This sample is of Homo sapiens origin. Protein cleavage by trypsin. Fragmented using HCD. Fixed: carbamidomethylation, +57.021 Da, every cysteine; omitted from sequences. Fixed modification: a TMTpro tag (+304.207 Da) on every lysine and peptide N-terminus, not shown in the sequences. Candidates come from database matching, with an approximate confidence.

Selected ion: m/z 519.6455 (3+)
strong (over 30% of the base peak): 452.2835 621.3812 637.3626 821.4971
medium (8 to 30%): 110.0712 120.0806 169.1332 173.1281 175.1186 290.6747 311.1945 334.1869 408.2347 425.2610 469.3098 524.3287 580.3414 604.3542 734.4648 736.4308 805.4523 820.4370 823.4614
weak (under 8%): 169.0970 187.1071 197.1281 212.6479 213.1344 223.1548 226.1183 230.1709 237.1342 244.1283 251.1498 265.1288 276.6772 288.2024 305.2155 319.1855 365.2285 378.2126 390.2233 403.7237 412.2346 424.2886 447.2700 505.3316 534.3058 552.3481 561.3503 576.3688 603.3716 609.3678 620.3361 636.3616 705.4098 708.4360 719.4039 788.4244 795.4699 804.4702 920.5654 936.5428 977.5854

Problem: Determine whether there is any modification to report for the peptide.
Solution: None to report.

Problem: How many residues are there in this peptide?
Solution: Residues: 11.

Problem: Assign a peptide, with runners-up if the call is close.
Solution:
1. FQGVSLPVHLR (near certain)

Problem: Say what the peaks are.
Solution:
175.1186  y1
288.2024  y2
425.2610  y3
213.1344  y3++
524.3287  y4
621.3812  y5
311.1945  y5++
734.4648  y6
821.4971  y7
920.5654  y8
977.5854  y9
452.2835  b1
580.3414  b2
637.3626  b3
736.4308  b4
823.4614  b5
936.5428  b6
408.2347  y3-NH3
604.3542  y5-NH3
804.4702  y7-NH3
620.3361  b3-NH3
719.4039  b4-NH3
805.4523  b5-H2O
424.2886  a1
552.3481  a2
609.3678  a3
708.4360  a4
795.4699  a5
169.0970  int VS-H2O
169.1332  int PV-CO
187.1071  int VS
197.1281  int PV
223.1548  int HL-CO
226.1183  int GVS-H2O
237.1342  int VH
244.1283  int GVS
251.1498  int HL
334.1869  int PVH
447.2700  int LPVH
110.0712  imm(H)
120.0806  imm(F)
305.2155  cleaved tag

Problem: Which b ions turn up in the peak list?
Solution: b1, b2, b3, b4, b5 and b6.

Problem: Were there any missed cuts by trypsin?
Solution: None.